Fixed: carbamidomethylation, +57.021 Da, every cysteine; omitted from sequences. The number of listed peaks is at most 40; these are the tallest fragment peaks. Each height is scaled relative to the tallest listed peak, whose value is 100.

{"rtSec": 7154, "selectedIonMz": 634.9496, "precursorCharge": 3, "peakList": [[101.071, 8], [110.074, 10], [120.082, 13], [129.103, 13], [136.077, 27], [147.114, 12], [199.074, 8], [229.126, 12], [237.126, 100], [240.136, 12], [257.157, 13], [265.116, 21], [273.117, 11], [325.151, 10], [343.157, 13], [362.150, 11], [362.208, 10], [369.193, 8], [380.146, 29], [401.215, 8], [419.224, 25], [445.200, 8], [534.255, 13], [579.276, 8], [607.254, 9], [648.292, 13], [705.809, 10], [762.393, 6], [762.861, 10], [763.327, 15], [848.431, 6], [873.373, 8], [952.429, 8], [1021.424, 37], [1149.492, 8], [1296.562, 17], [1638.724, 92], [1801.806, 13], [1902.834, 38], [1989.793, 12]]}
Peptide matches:
1. TYDLNFKEEN(+0.98)NDGSQK, high, 90%
2. TYDLNFKEENN(+0.98)DGSQK, very low, 10%
Modifications: deamidation on N10
Formula: C80H119N21O33
Monoisotopic mass: 1901.8279 Da
Mass error: -0.5 ppm
Share of listed intensity explained: 76%
Cleavages seen: 13 of 15
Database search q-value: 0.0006
Residues the ladder does not order: S14-Q15
Peak assignments (best match): 237.126 [a2] | 1638.724 [y14] | 1902.834 [prec] | 1021.424 [y9] | 380.146 [b3] | 136.077 [Imm-Y] | 419.224 [y4] | 265.116 [b2] | 1296.562 [y11] | 763.327 [y7] | 120.082 [Imm-F] | 129.103 [y1-H2O] | 534.255 [y5] | 648.292 [y6] | 1801.806 [y15] | 147.114 [y1] | 273.117 [internal GSQ] | 362.208 [y3] | 705.809 [y12^2] | 101.071 [Imm-Q] | 401.215 [y4-H2O] | 1149.492 [y10]

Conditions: Embryos from imbibed half-grains were extracted in 8 M urea, digested with Lys-C and trypsin, and SDB-XC desalted. Phosphopeptides were enriched by HAMMOC titania tips and analysed by LC-MS/MS on a TripleTOF 5600. Recorded for this sample: organism: Hordeum vulgare; strain: Golden Promise; material: embryo; extract: phosphopeptide enrichment (HAMMOC, titania). The proteins were cleaved with trypsin. Measurements were performed with TripleTOF 5600 as the instrument.